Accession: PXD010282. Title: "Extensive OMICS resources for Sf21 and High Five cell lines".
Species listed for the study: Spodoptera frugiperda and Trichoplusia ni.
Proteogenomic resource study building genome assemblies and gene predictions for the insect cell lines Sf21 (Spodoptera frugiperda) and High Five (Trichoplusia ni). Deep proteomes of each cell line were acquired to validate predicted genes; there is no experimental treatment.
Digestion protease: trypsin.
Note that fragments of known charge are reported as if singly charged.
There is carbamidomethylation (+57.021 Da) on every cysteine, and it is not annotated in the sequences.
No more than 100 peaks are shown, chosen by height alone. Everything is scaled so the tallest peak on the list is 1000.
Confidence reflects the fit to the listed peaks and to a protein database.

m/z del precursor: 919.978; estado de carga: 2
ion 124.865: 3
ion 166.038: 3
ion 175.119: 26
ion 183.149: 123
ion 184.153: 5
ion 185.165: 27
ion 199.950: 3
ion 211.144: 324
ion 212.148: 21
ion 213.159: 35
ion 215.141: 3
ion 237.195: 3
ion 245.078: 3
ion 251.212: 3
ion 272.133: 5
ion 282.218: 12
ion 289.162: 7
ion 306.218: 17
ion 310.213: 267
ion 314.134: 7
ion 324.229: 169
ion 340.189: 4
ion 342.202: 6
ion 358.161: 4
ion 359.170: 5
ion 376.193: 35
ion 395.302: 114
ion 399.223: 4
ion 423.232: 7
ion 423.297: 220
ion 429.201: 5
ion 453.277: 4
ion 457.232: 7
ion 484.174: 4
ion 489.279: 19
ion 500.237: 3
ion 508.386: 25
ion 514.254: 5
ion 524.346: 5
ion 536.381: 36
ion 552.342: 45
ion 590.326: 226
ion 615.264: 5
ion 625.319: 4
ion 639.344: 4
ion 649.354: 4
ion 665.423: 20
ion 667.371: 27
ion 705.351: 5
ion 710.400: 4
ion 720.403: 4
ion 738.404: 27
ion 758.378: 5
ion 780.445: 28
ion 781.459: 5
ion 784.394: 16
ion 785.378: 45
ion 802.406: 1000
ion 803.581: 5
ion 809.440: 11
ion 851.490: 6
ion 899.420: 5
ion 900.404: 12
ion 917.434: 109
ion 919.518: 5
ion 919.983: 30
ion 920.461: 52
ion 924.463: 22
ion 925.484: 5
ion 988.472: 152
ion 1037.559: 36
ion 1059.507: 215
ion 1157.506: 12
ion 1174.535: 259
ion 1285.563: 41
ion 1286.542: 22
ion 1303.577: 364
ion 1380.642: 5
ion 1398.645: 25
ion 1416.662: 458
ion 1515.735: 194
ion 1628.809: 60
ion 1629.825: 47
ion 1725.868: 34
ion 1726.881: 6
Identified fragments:
y1 +R	175.119
y2 +N	289.162
y3 +S	376.193
y4 +L	489.279
y5 +T	590.326
y6 +D	705.351
y7 +P	802.406
y8 +D	917.434
y9 +A	988.472
y10 +A	1059.507
y11 +D	1174.535
y12 +E	1303.577
y13 +L	1416.662
y14 +V	1515.735
y15 +L	1628.809
y16 +P	1725.868
b2 +IP	211.144
b3 +L	324.229
b4 +V	423.297
b5 +L	536.381
b6 +E	665.423
b7 +D	780.445
b8 +A	851.490
b10 +AD	1037.559
y2-NH3	272.133
y3-NH3	359.170
y7-H2O	784.394
y7-NH3	785.378
y8-H2O	899.420
y8-NH3	900.404
y11-NH3	1157.506
y12-H2O	1285.563
y12-NH3	1286.542
y13-H2O	1398.645
b3-H2O	306.218
a2	183.149
a4	395.302
a5	508.386
p++	919.983
int. LV-CO	185.165
int. LV	213.159
int. TL	215.141
int. ED	245.078
int. PLV	310.213
int. PDT	314.134
int. VLE	342.202
int. LED	358.161
int. LEDA	429.201
int. VLED	457.232
int. PDTLS	514.254
int. PLVLE	552.342
int. PLVLED	667.371
a2 isotope	184.153
b2 isotope	212.148
y15 isotope	1629.825
y16 isotope	1726.881
Best candidate: IPLVLEDAADPDTLSNR [99%]
PTMs: none | Cleavages seen: 16 of 16 | Protein: E3 ubiquitin-protein ligase (LOC113498820, A0A7E5W2M6) | Neutral mass: 1837.941 Da